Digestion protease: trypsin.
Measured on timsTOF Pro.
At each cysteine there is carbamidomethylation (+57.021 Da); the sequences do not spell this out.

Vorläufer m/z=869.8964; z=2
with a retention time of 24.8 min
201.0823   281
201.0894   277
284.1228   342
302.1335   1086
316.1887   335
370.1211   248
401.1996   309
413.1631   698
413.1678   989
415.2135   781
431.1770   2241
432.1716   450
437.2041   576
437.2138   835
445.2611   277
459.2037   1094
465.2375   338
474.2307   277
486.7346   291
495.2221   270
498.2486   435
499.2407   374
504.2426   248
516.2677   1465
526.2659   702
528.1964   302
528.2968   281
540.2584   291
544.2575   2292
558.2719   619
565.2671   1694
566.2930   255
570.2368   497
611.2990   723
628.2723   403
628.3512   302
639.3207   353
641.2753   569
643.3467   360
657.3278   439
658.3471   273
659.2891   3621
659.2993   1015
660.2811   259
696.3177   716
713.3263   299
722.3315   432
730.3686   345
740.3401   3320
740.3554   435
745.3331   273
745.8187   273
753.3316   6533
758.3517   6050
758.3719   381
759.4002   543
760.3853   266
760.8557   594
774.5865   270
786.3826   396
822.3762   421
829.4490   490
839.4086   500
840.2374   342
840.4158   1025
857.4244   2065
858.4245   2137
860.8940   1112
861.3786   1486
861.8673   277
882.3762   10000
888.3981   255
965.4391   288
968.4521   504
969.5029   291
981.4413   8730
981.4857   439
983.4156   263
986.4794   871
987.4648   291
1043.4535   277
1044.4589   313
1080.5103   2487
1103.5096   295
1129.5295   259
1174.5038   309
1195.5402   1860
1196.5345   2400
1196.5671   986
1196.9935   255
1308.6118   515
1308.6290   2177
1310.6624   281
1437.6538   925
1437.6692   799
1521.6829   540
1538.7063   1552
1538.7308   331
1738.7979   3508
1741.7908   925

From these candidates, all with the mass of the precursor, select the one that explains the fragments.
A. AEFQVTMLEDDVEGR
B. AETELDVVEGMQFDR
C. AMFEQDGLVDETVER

(B)

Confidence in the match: 0.99
Annotated peaks: 882.38 y7, 981.44 y8, 753.33 y6, 758.35 b7, 659.29 b6, 1738.80 p, 740.34 b7-18, 1080.51 y9, 1196.53 y10 13C, 544.26 b5, 431.18 b4, 1308.63 y11, 858.42 b8 13C, 857.42 b8, 1195.54 y10, 565.27 y4, 1538.71 y13, 861.38 p-17^2+, 516.27 a5, 860.89 p-18^2+, 302.13 b3, 413.17 b4-18, 986.48 b9, 437.21 y3, 1437.67 y12, 696.32 y5, 760.86 y13-18^2+, 641.28 b6-18, 1521.68 y13-17, 968.45 b9-18, 839.41 b8-18, 284.12 b3-18, 201.09 b2